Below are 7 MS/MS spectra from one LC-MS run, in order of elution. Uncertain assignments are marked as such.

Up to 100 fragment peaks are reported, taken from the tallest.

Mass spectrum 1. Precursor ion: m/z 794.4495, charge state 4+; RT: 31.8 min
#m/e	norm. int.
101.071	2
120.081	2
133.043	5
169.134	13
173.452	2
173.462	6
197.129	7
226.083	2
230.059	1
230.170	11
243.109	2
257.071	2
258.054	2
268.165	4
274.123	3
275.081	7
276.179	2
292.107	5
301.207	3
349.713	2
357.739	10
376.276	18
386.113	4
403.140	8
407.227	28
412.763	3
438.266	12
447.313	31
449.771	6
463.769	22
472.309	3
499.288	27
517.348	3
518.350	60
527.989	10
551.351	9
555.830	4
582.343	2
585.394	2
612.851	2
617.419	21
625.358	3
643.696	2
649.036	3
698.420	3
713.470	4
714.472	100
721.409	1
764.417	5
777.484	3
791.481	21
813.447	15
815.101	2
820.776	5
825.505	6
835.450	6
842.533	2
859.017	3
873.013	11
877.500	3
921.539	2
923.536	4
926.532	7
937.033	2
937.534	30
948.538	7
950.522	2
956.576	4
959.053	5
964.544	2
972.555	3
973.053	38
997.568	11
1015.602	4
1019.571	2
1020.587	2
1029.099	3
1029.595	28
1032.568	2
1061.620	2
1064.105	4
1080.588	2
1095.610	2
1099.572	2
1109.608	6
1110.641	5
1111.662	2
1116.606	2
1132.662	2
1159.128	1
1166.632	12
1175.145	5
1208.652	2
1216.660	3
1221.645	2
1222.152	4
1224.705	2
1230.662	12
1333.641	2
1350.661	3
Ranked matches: {"(tmt)-AHIFDLAINK(tmt)YEAIC(cam)NQPVAAK(tmt) with an M+1 precursor": "very strong, 99%"}
Annotation: y5 = 714.472 | y3 = 518.350 | b13^2 = 973.053 | y2 = 447.313 | b12^2 = 937.534 | b14^2 = 1029.595 | b5^2 = 407.227 | b7^2 = 499.288 | b6^2 = 463.769 | y4 = 617.419 | b10^2 = 791.481 | y1 = 376.276 | b5 = 813.447 | internal PV-CO = 169.134 | b16^2 = 1166.632 | b17^2 = 1230.662 | b2 = 438.266 | b11^2 = 873.013 | b7 = 997.568 | intact tag = 230.170 | y5^2 = 357.739 | b10^3 = 527.989 | b3 = 551.351 | internal C(cam)NQ = 403.140 | internal PV = 197.129 | internal C(cam)N = 275.081 | b6 = 926.532 | b15^2 = 1109.608 | y6-NH3 = 825.505 | b17^3 = 820.776 | internal NK(tmt)YE = 764.417 | immonium C(cam) = 133.043 | b17-NH3^2 = 1222.152 | b8^2 = 555.830 | internal PVA = 268.165 | y7 = 956.576 | b1 = 301.207 | b4 = 698.420 | b13^3 = 649.036 | internal NK(tmt) = 472.309 | internal IC(cam) = 274.123 | b12^3 = 625.358 | b14-H2O^2 = 1020.587 | y6 = 842.533 | b13-NH3^2 = 964.544 | y8 = 1116.606 | b9^2 = 612.851 | immonium Q = 101.071 | b4^2 = 349.713 | b3^2 = 276.179 | internal NQ = 243.109 | b11^3 = 582.343 | immonium F = 120.081 | b17-H2O^2 = 1221.645 | y8-NH3 = 1099.572 | internal INK(tmt) = 585.394 | y14^2 = 1032.568 | b9 = 1224.705 | internal K(tmt)YEA = 721.409

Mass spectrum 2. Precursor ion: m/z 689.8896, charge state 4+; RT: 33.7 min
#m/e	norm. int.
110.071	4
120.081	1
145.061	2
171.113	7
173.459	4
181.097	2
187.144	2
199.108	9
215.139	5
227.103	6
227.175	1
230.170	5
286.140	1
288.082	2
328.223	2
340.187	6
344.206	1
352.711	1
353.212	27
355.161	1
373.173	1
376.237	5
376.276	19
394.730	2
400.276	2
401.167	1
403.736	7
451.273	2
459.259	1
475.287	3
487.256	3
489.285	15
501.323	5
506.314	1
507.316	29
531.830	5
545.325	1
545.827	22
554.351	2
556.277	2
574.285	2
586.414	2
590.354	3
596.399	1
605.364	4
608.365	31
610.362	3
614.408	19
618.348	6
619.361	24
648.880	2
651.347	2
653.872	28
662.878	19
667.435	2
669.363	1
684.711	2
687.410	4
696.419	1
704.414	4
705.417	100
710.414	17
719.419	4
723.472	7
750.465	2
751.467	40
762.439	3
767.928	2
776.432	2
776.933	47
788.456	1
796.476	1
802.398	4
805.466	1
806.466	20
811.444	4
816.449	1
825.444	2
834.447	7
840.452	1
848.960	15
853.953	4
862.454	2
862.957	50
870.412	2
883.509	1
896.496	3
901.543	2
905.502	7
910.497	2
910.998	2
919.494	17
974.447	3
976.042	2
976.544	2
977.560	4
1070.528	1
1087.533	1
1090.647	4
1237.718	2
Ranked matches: {"(tmt)-GITLHPELFSIDN(deam)GLLTPTMK(tmt)": "very strong, 99%"}
Annotation: y4 = 705.417 | b14^2 = 862.957 | b12^2 = 776.933 | b5 = 751.467 | y3 = 608.365 | y2 = 507.316 | b10-H2O^2 = 653.872 | y4^2 = 353.212 | b9^2 = 619.361 | b8^2 = 545.827 | y5 = 806.466 | y1 = 376.276 | b4 = 614.408 | b10^2 = 662.878 | b15^2 = 919.494 | b11-H2O^2 = 710.414 | b7^2 = 489.285 | internal TP = 199.108 | a5 = 723.472 | y5^2 = 403.736 | internal GL = 171.113 | b13^2 = 834.447 | internal PE = 227.103 | internal PEL = 340.187 | intact tag = 230.170 | internal IT = 215.139 | b3 = 501.323 | b5^2 = 376.237 | immonium H = 110.071 | y4-H2O = 687.410 | b7 = 977.560 | b8 = 1090.647 | b14-H2O^2 = 853.953 | b11^2 = 719.419 | y3-H2O = 590.354 | b9-H2O^2 = 610.362 | internal PELF = 487.256 | b12-H2O^2 = 767.928 | b9 = 1237.718 | b15-H2O^2+i = 910.998 | a4 = 586.414 | b13-H2O^2 = 825.444 | y6-H2O = 901.543 | internal DN(deam)G = 288.082 | internal TP-H2O = 181.097 | y6-H2O^2 = 451.273 | b16^2+i = 976.544 | b15-H2O^2 = 910.497 | internal ITL = 328.223 | y5-H2O^2 = 394.730 | b2 = 400.276 | internal IT-CO = 187.144 | internal PELFS = 574.285 | b16^2 = 976.042 | y10-H2O^2 = 651.347 | y4-H2O^2 = 344.206 | y5-H2O = 788.456 | internal IDN(deam)G = 401.167 | internal N(deam)GL = 286.140 | internal LL = 227.175 | immonium F = 120.081 | b4-H2O = 596.399

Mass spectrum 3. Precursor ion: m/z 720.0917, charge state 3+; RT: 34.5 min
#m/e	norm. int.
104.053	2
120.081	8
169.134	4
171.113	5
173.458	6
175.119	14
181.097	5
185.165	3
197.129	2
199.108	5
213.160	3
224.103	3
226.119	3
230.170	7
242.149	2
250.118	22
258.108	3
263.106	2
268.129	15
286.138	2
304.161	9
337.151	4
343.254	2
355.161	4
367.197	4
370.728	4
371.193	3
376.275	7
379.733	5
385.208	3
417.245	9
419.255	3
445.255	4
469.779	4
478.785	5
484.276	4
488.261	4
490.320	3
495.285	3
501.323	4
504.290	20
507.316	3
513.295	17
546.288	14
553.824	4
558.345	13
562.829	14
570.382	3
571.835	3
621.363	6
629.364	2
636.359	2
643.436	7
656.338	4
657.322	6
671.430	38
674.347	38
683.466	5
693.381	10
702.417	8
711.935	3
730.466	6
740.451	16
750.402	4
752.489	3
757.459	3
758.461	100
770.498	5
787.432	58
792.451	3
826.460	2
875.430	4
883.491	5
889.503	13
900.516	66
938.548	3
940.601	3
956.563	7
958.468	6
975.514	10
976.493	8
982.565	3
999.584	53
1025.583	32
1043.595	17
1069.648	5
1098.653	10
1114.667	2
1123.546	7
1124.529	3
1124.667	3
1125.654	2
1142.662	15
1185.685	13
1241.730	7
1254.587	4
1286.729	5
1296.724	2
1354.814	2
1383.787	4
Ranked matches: {"(tmt)-NILLSIGELPQEMNK(tmt) with an M+1 precursor": "moderate, 80%", "something unlisted": "very weak, 20%"}
Annotation: y6 = 975.514 | y1 = 376.275 | intact tag = 230.170 | y3 = 621.363 | b5 = 770.498 | b8 = 1069.648 | b4 = 683.466 | y6^2 = 488.261 | y4 = 750.402 | b3 = 570.382 | y2 = 490.320 | b5-H2O = 752.489 | b7 = 940.601 | immonium M = 104.053

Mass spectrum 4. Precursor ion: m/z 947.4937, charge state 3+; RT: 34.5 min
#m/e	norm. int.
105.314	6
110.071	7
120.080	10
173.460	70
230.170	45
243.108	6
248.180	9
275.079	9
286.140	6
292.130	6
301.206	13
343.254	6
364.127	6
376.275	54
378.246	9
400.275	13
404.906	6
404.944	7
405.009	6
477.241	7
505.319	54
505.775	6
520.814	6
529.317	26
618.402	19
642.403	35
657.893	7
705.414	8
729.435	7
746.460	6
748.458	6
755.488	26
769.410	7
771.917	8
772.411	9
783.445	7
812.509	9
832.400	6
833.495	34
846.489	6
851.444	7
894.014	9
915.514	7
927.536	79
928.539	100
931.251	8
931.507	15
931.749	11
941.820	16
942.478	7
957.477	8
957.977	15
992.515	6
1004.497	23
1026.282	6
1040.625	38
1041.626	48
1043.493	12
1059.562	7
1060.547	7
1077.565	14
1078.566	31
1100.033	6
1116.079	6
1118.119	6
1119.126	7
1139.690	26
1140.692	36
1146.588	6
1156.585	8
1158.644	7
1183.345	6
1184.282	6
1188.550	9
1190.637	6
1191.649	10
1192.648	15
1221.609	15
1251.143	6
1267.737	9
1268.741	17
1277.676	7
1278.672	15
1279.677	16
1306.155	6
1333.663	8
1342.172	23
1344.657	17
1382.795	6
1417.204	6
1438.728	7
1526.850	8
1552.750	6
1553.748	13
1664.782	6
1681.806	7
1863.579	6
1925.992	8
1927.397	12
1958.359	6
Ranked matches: unknown

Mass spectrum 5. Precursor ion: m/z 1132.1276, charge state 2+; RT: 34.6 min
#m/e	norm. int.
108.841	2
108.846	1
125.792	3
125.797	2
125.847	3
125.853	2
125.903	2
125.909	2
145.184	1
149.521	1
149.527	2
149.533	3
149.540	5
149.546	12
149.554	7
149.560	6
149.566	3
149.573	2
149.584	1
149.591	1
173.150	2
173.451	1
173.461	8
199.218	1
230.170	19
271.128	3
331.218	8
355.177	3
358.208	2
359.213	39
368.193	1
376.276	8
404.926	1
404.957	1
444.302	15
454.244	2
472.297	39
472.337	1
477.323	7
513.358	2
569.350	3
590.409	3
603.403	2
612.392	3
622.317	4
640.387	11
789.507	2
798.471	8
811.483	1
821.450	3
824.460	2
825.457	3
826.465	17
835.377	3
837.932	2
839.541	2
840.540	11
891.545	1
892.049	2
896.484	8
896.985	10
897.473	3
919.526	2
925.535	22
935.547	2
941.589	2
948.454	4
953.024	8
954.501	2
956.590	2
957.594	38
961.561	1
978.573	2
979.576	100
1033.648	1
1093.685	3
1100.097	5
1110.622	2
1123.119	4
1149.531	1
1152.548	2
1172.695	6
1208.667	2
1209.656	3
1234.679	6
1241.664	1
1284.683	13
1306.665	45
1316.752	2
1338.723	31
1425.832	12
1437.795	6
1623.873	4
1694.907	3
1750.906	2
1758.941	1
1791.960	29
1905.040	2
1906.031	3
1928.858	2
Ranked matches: {"(tmt)-EIPAWVPFDPAAQITK(tmt) + a sodium ion in place of a proton (+21.982 Da) (site open)": "strong, 90%"}
Annotation: b9 = 1306.665 | b1 = 359.213 | b2 = 472.297 | y7 = 957.594 | y10 = 1338.723 | y14 = 1791.960 | b6 = 925.535 | intact tag = 230.170 | b5 = 826.465 | a2 = 444.302 | b4 = 640.387 | y14^2+i = 896.985 | a5 = 798.471 | y1 = 376.276 | y14^2 = 896.484 | y15^2 = 953.024 | a1 = 331.218 | y2 = 477.323 | y11 = 1437.795 | y12 = 1623.873 | parent-H2O^2 = 1123.119 | y15+i = 1906.031 | a4 = 612.392 | b3 = 569.350 | y3 = 590.409 | internal PAW = 355.177 | y13 = 1694.907 | y15 = 1905.040 | y5 = 789.507 | internal PAWV = 454.244 | internal PAAQ = 368.193 | y9 = 1241.664

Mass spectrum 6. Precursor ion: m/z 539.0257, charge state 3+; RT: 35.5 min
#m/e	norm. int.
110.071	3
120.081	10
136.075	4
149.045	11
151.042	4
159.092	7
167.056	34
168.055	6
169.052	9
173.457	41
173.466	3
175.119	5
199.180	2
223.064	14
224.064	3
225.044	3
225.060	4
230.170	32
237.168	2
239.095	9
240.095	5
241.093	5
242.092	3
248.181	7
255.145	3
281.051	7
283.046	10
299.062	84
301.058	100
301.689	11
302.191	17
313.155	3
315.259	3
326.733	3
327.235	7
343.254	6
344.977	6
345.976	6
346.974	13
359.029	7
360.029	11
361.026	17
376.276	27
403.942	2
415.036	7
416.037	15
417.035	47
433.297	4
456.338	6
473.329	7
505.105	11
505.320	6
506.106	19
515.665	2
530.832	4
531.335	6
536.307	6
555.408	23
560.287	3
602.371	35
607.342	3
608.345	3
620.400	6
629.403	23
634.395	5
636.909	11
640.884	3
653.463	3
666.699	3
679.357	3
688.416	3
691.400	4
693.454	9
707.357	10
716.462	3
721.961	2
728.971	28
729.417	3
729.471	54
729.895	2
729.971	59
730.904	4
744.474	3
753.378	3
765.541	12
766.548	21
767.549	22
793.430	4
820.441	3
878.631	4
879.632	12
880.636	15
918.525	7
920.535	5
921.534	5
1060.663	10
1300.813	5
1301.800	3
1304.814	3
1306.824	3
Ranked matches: unassigned

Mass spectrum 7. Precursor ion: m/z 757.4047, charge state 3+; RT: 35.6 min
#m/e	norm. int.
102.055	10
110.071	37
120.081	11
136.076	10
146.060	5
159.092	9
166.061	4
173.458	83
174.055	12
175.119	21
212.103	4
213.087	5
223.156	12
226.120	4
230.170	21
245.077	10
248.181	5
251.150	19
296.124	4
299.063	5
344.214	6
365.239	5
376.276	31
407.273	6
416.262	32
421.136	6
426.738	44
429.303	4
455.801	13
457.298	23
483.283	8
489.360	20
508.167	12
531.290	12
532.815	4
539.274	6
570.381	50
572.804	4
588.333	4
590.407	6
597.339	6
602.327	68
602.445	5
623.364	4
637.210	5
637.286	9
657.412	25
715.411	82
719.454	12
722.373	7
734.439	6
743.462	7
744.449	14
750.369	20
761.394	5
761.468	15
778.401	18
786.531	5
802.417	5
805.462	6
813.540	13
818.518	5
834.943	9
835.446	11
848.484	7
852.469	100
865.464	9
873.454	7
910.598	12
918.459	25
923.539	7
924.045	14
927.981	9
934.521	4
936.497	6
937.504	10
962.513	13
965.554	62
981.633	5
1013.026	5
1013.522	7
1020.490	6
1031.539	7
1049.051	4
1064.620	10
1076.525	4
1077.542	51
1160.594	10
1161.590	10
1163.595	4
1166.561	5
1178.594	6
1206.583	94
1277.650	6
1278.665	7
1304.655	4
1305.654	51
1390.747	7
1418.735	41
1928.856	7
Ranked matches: {"(tmt)-NLLSSW(diox)DEVIHIADQLR": "strong, 90%"}
Annotation: y7 = 852.469 | b8 = 1206.583 | y6 = 715.411 | y5 = 602.327 | y8 = 965.554 | b7 = 1077.542 | b9 = 1305.654 | b3 = 570.381 | y7^2 = 426.738 | b10 = 1418.735 | immonium H = 110.071 | y3 = 416.262 | b4 = 657.412 | b2 = 457.298 | intact tag = 230.170 | y1 = 175.119 | internal IH = 251.150 | b11^2 = 778.401 | b5 = 744.449 | b6 = 962.513 | y4 = 531.290 | internal IH-CO = 223.156 | internal SSW(diox)D = 508.167 | y7-NH3 = 835.446 | immonium E = 102.055 | y9 = 1064.620 | internal DE = 245.077 | b12^2 = 834.943 | immonium W = 159.092 | b14^2 = 927.981 | y8^2 = 483.283 | a10 = 1390.747 | a8 = 1178.594 | b1 = 344.214 | internal SW(diox)D = 421.136 | y10^2 = 597.339 | y9^2 = 532.815 | y10-H2O^2 = 588.333 | a6 = 934.521 | a2 = 429.303

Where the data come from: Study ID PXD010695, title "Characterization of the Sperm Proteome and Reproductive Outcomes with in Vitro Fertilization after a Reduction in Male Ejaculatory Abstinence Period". Species of origin: Homo sapiens. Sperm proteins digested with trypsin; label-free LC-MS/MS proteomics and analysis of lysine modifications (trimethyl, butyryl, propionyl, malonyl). The sample: material: sperm from semen; clinical group: normal. The protease used was trypsin. Tandem mass spectra were obtained on Orbitrap Fusion by means of HCD fragmentation.